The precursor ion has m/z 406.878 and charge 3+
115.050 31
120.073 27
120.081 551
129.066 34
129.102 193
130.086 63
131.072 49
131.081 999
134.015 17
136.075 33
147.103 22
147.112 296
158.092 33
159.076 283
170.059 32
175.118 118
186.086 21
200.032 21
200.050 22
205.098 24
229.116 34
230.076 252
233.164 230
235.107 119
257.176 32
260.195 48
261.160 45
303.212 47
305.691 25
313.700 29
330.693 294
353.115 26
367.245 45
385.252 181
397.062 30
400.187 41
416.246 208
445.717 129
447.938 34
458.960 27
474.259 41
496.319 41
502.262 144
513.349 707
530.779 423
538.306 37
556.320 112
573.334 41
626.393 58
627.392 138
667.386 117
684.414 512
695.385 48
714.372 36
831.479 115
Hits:
1) SAGGDFGNPLRK - 99%
Mods: none | Formula: C52H83N17O17 | Measured neutral mass: 1217.612 Da | Stretches of unproven order: S1-A2, G4-D5, P9-L10
What each peak is: 115.050 int GG | 120.081 imm. F | 129.066 int AG | 129.102 y1-H2O | 130.086 y1-NH3 | 131.081 a2 | 147.112 y1 | 159.076 b2 | 186.086 int AGG | 205.098 int FG | 230.076 int GGD | 257.176 y4²⁺ | 303.212 y2 | 367.245 int PLR | 416.246 y7²⁺ | 496.319 y4-NH3 | 502.262 y9²⁺ | 513.349 y4 | 530.779 y10²⁺ | 627.392 y5 | 667.386 y6-NH3 | 684.414 y6 | 831.479 y7

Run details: The sample derives from Homo sapiens. Protease for the digest: trypsin. Fragmentation type: HCD.